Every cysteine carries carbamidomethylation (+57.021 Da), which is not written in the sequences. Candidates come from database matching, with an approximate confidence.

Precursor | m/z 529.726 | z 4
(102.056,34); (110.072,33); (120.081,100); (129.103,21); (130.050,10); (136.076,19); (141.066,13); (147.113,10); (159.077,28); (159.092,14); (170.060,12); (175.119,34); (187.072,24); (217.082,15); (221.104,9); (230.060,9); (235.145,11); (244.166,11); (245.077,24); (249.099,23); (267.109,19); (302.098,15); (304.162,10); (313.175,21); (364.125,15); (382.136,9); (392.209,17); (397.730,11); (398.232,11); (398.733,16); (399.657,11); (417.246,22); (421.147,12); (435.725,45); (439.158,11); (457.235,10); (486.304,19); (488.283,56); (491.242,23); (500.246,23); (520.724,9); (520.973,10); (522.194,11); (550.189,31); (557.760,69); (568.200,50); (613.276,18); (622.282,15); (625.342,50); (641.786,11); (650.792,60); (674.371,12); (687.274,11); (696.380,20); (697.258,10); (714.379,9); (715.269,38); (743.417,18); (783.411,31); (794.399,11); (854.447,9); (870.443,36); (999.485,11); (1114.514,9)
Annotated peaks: 120.081 -> immonium F | 557.760 -> y10++ | 650.792 -> y12++ | 488.283 -> y4 | 625.342 -> y5 | 568.200 -> b5 | 435.725 -> y8++ | 715.269 -> b6 | 870.443 -> y8 | 175.119 -> y1 | 102.056 -> a1 | 110.072 -> immonium H | 783.411 -> y7 | 550.189 -> b5-H2O | 159.077 -> int(TG) | 245.077 -> int(ED) | 187.072 -> int(GE) | 491.242 -> y9-H2O++ | 249.099 -> b2-H2O | 500.246 -> y9++ | 417.246 -> y3 | 313.175 -> y5++ | 696.380 -> y6 | 267.109 -> b2 | 613.276 -> y11-H2O++ | 392.209 -> y7++ | 302.098 -> int(DGE) | 622.282 -> y11++ | 364.125 -> b3-H2O | 217.082 -> int(ES) | 141.066 -> int(TG-H2O) | 421.147 -> b4-H2O | 641.786 -> y12-H2O++ | 439.158 -> b4 | 687.274 -> a6 | 399.657 -> b7-H2O++ | 999.485 -> y9 | 697.258 -> b6-H2O | 304.162 -> y2 | 382.136 -> b3 | 1114.514 -> y10
Potential peptides:
1. EHDGEFTGEDESSAHALER - secure, 99%
Modified residues: none; Formula: C86H126N26O37; Bond coverage: 17 of 18; Protein: Bromodomain adjacent to zinc finger domain protein 2B (BAZ2B, Q9UIF8); Taxon: Homo sapiens; Measured neutral mass: 2114.875 Da

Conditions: Biological source: Homo sapiens. The protease used was trypsin. Method used for fragmentation: HCD.